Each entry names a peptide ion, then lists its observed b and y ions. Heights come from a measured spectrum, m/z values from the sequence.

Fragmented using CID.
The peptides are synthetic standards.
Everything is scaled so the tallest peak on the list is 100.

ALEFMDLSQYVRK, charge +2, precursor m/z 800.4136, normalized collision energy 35
303.214 18 y_2
314.171 11 b_3
402.282 11 y_3
447.264 6 y_7 2+
461.239 12 b_4
565.346 38 y_4
570.298 12 y_9 2+
592.280 9 b_5
643.832 86 y_10 2+
693.404 40 y_5
707.307 24 b_6
708.353 85 y_11 2+
727.361 4 b_12 2+
764.895 17 y_12 2+
780.436 100 y_6
820.391 9 b_7
893.520 100 y_7
907.423 6 b_8
1008.547 97 y_8
1035.482 4 b_9
1139.588 62 y_9
1198.545 8 b_10
1286.656 33 y_10
1297.613 6 b_11
1415.699 14 y_11
1453.714 12 b_12
1528.783 1 y_12

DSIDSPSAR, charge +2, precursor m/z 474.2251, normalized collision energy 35
175.119 9 y_1
203.066 11 b_2
246.156 1 y_2
259.140 1 y_5 2+
316.150 13 b_3
333.188 2 y_3
373.196 19 y_7 2+
416.712 8 y_8 2+
430.241 37 y_4
431.177 26 b_4
517.273 35 y_5
518.209 24 b_5
615.262 2 b_6
632.300 100 y_6
702.294 1 b_7
745.384 20 y_7
773.331 2 b_8
832.416 1 y_8

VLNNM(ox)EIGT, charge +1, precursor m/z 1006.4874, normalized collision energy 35
327.203 1 b_3
419.214 1 y_4
441.246 3 b_4
566.249 4 y_5
588.281 10 b_5
680.292 6 y_6
717.324 32 b_6
794.335 12 y_7
830.408 100 b_7
887.429 58 b_8
907.419 3 y_8

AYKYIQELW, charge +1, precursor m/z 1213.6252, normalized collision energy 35
363.203 1 b_3
447.224 1 y_3
526.266 6 b_4
575.282 2 y_4
639.350 16 b_5
688.366 2 y_5
767.409 12 b_6
851.430 2 y_6
896.451 25 b_7
979.525 10 y_7
1009.535 100 b_8
1142.588 1 y_8

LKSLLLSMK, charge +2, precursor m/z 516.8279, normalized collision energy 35
147.113 1 y_1
242.186 14 b_2
278.153 1 y_2
278.197 1 b_5 2+
296.180 1 y_5 2+
329.218 1 b_3
365.185 7 y_3
396.238 1 y_7 2+
442.302 2 b_4
460.286 11 y_8 2+
478.269 5 y_4
555.386 3 b_5
591.353 7 y_5
668.471 5 b_6
704.438 8 y_6
755.503 1 b_7
791.470 100 y_7
886.543 4 b_8
919.565 2 y_8